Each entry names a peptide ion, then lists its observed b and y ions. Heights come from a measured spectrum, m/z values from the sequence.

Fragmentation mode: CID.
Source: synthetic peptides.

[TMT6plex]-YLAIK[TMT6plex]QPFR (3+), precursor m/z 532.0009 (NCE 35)
175.12 160 y1
393.23 150 b1
419.24 140 y3
452.78 40 y5(2+)
506.32 140 b2
509.32 80 y6(2+)
524.35 390 b5(2+)
544.84 100 y7(2+)
547.30 40 y4
577.35 240 b3
588.38 999 b6(2+)
601.38 260 y8(2+)
636.91 50 b7(2+)
690.44 90 b4
710.44 529 b8(2+)
904.56 30 y5
1017.64 20 y6
1047.70 20 b5
1088.68 20 y7

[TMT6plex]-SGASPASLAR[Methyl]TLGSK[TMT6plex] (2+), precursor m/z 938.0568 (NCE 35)
317.20 110 b1
374.22 170 b2
376.28 180 y1
445.26 450 b3
463.31 130 y2
488.31 20 y7(2+)
520.33 290 y3
532.29 599 b4
544.85 30 y8(2+)
571.33 60 b10(2+)
588.37 30 y9(2+)
621.85 50 b11(2+)
629.35 30 b5
633.41 210 y4
672.41 330 y11(2+)
678.40 60 b12(2+)
700.38 180 b6
706.91 110 b13(2+)
715.93 300 y12(2+)
734.46 420 y5
750.42 100 b14(2+)
751.45 50 y13(2+)
779.96 310 y14(2+)
787.41 210 b7
900.50 999 b8
904.58 150 y6
971.54 270 b9
975.61 160 y7
1088.70 90 y8
1141.65 140 b10
1175.73 210 y9
1242.70 70 b11
1246.77 40 y10
1343.82 729 y11
1355.78 150 b12
1412.81 120 b13
1430.85 270 y12
1499.84 120 b14
1501.89 120 y13
1558.91 130 y14

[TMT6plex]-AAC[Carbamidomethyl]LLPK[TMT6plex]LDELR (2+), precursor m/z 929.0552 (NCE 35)
288.20 180 y2
301.21 90 b1
372.24 130 b2
417.25 390 y3
532.27 380 y4
550.34 60 y7(2+)
606.88 60 y8(2+)
645.36 659 y5
663.42 60 y9(2+)
720.94 380 b9(2+)
743.44 70 y10(2+)
758.44 729 b5
778.96 120 y11(2+)
785.46 270 b10(2+)
842.00 220 b11(2+)
855.50 20 b6
1002.61 30 y6
1099.67 999 y7
1212.75 340 y8
1325.84 180 y9
1440.86 509 b9
1485.87 90 y10
1556.90 110 y11
1569.91 150 b10
1682.99 90 b11

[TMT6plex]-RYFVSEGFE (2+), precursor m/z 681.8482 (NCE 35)
295.13 77 y2
352.15 26 y3
386.27 90 b1
398.24 64 b4(2+)
441.76 192 b5(2+)
481.19 38 y4
506.28 653 b6(2+)
534.79 551 b7(2+)
549.33 90 b2
568.22 51 y5
608.32 999 b8(2+)
667.29 154 y6
696.40 77 b3
795.47 179 b4
882.50 64 b5
977.43 26 y8
1011.55 154 b6
1068.57 282 b7
1215.64 64 b8

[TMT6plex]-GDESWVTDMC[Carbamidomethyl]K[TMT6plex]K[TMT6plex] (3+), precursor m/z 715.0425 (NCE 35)
367.27 20 y2(2+)
376.28 70 y1
402.22 140 b2
447.29 40 y3(2+)
512.81 999 y4(2+)
531.26 80 b3
570.32 60 y5(2+)
618.29 60 b4
620.84 100 y6(2+)
670.38 80 y7(2+)
733.53 30 y2
763.42 50 y8(2+)
804.37 110 b5
806.93 100 y9(2+)
871.45 220 y10(2+)
884.43 80 b11(2+)
893.56 110 y3
903.44 70 b6
928.97 40 y11(2+)
1004.49 30 b7
1024.60 40 y4
1119.52 330 b8
1139.63 30 y5
1240.68 40 y6
1250.56 10 b9

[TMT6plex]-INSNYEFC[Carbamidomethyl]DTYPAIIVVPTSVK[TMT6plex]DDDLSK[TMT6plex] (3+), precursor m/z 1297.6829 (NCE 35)
376.28 50 y1
457.30 20 b2
463.31 30 y2
544.33 20 b3
576.39 150 y3
639.87 40 y7(2+)
658.37 80 b4
691.42 110 y4
732.92 30 y9(2+)
783.44 20 y10(2+)
806.45 80 y5
821.44 120 b5
831.97 430 y11(2+)
881.50 180 y12(2+)
921.47 40 y6
931.04 100 y13(2+)
950.48 230 b6
987.58 160 y14(2+)
1044.12 70 y15(2+)
1079.64 40 y16(2+)
1097.55 280 b7
1128.17 260 y17(2+)
1209.70 100 y18(2+)
1257.58 90 b8
1260.22 280 y19(2+)
1278.73 50 y7
1317.74 20 y20(2+)
1372.60 220 b9
1377.80 60 y8
1397.75 80 y21(2+)
1464.83 60 y9
1471.29 50 y22(2+)
1473.65 120 b10
1485.79 30 b22(2+)
1535.81 40 y23(2+)
1543.30 110 b23(2+)
1565.88 50 y10
1600.81 130 b24(2+)
1617.34 50 y24(2+)
1636.72 639 b11
1658.33 340 b25(2+)
1662.93 999 y11
1717.88 40 y26(2+)
1733.77 30 b12
1758.39 40 b27(2+)
1762.00 190 y12
1774.90 30 y27(2+)
1804.80 40 b13
1861.07 100 y13
1917.89 70 b14
1974.15 60 y14

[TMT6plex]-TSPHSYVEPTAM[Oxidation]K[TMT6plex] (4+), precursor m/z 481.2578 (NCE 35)
262.16 40 y2(2+)
297.68 40 y3(2+)
326.68 50 b4(2+)
370.20 20 b5(2+)
376.28 150 y1
418.25 30 b2
451.73 569 b6(2+)
461.25 999 y6(2+)
469.91 30 y10(3+)
501.27 40 b7(2+)
510.78 40 y7(2+)
523.31 190 y2
565.79 200 b8(2+)
592.32 10 y8(2+)
594.35 20 y3
614.31 20 b9(2+)
664.84 50 b10(2+)
700.36 50 b11(2+)

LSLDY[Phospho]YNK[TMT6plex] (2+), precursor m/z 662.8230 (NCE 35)
201.12 10 b2
314.21 10 b3
376.28 380 y1
429.23 90 b4
490.32 480 y2
506.22 120 y5(2+)
562.76 999 y6(2+)
606.28 210 y7(2+)
653.38 799 y3
672.26 40 b5
835.33 110 b6
896.41 290 y4
949.37 150 b7
1011.44 390 y5
1124.52 20 y6

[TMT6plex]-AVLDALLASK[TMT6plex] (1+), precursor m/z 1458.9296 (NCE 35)
463.31 100 y2
513.36 80 b3
534.34 240 y3
628.39 879 b4
647.43 210 y4
699.42 619 b5
760.51 130 y5
812.51 999 b6
831.55 919 y6
925.59 969 b7
946.58 130 y7
996.63 919 b8
1059.66 240 y8
1083.66 290 b9
1158.73 200 y9

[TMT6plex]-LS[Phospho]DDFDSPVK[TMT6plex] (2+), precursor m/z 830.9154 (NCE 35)
343.25 50 b1
376.28 270 y1
475.34 50 y2
510.25 20 b2
572.40 180 y3
576.29 40 y8(2+)
625.28 130 b3
659.43 999 y4
740.31 160 b4
774.46 240 y5
887.37 50 b5
921.52 240 y6
1002.40 470 b6
1036.55 220 y7
1089.43 40 b7
1151.58 110 y8
1186.49 10 b8
1285.56 60 b9
1318.58 30 y9

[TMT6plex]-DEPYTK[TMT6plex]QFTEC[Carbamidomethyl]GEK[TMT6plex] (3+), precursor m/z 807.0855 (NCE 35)
345.20 263 b1
376.28 165 y1
474.24 351 b2
505.32 33 y2
562.34 132 y3
571.29 22 b3
596.83 154 b6(2+)
660.86 296 b7(2+)
722.37 274 y4
734.36 329 b4
784.92 66 b9(2+)
792.93 209 y9(2+)
835.40 99 b5
843.45 77 y10(2+)
849.44 296 b10(2+)
851.41 165 y5
924.98 44 y11(2+)
929.46 110 b11(2+)
952.46 263 y6
957.97 55 b12(2+)
973.51 999 y12(2+)
1022.49 252 b13(2+)
1038.03 351 y13(2+)
1099.53 154 y7
1192.66 22 b6
1227.59 66 y8
1320.72 11 b7

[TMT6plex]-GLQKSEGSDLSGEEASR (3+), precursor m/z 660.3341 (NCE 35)
262.15 61 y2
287.19 81 b1
324.65 10 y6(2+)
328.72 20 b4(2+)
333.19 111 y3
368.17 141 y7(2+)
372.23 202 b5(2+)
400.28 252 b2
424.71 10 y8(2+)
436.76 131 b6(2+)
462.23 222 y4
465.27 61 b7(2+)
482.22 20 y9(2+)
508.78 141 b8(2+)
525.74 61 y10(2+)
528.33 777 b3
554.25 91 y11(2+)
566.30 999 b9(2+)
591.27 141 y5
622.84 71 b10(2+)
648.29 767 y6
656.43 131 b4
666.35 10 b11(2+)
694.86 40 b12(2+)
726.33 121 y14(2+)
735.33 888 y7
743.46 81 b5
759.39 91 b13(2+)
790.36 40 y15(2+)
823.91 40 b14(2+)
846.91 71 y16(2+)
848.41 454 y8
859.43 111 b15(2+)
872.50 40 b6
902.94 30 b16(2+)
929.53 40 b7
963.44 172 y9
1050.47 81 y10
1107.49 202 y11
1131.58 10 b9
1236.53 40 y12
1323.57 30 y13

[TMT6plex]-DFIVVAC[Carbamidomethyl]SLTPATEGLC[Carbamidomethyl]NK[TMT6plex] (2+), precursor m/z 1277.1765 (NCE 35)
490.32 20 y2
492.27 120 b2
605.35 250 b3
650.35 60 y3
704.42 330 b4
763.43 20 y4
803.49 350 b5
820.45 160 y5
874.52 230 b6
875.94 70 y14(2+)
949.50 60 y6
1031.55 20 y17(2+)
1034.55 130 b7
1050.55 90 y7
1105.08 30 y18(2+)
1121.58 150 y8
1218.64 999 y9
1234.67 90 b9
1319.68 300 y10
1335.72 340 b10
1432.77 90 y11
1503.81 30 b12
1519.80 140 y12
1679.83 160 y13
1733.90 50 b14
1750.87 220 y14
1849.93 110 y15
1949.00 60 y16

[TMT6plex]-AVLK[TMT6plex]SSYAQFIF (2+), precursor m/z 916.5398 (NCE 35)
301.21 10 b1
400.28 20 b2
513.36 20 b3
522.84 30 b6(2+)
604.38 50 b7(2+)
639.89 90 b8(2+)
703.92 769 b9(2+)
777.46 999 b10(2+)
834.00 390 b11(2+)
870.62 30 b4
957.65 10 b5
1044.68 10 b6
1207.75 30 b7
1278.78 40 b8
1319.72 10 y9
1406.84 20 b9
1432.80 10 y10